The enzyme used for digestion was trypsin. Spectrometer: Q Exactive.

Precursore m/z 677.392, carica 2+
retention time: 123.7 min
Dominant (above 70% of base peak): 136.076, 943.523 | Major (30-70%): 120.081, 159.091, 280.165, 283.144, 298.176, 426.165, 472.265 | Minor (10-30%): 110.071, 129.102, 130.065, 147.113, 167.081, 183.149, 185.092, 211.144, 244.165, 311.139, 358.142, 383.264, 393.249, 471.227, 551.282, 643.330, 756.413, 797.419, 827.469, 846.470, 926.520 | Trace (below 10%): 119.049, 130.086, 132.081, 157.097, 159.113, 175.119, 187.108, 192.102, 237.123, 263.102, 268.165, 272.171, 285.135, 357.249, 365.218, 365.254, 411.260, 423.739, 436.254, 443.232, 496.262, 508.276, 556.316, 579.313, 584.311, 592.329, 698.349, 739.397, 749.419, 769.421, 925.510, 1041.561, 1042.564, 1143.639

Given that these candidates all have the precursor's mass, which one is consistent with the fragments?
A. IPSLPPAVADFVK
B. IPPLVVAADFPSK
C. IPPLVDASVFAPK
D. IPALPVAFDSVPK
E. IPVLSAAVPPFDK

Candidate A. Ion types: b and y; matched: 13 for A, 3 for B, 4 for C, 4 for D and 3 for E.

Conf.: confident, 99%
Fragment assignments: {"120.081": "immonium F", "129.102": "y1-H2O", "130.086": "y1-NH3", "147.113": "y1", "157.097": "int(PS-CO)", "167.081": "int(PS-H2O)", "183.149": "a2", "185.092": "int(PS)", "211.144": "b2", "263.102": "int(DF)", "268.165": "int(PAV)", "280.165": "b3-H2O", "298.176": "b3", "365.218": "int(PPAV)", "383.264": "a4", "393.249": "y3", "411.260": "b4", "423.739": "y8++", "436.254": "int(PPAVA)", "472.265": "y9++", "508.276": "y4", "551.282": "int(PPAVAD)", "579.313": "y5", "749.419": "y7", "846.470": "y8", "925.510": "y9-H2O", "943.523": "y9", "1143.639": "y11"}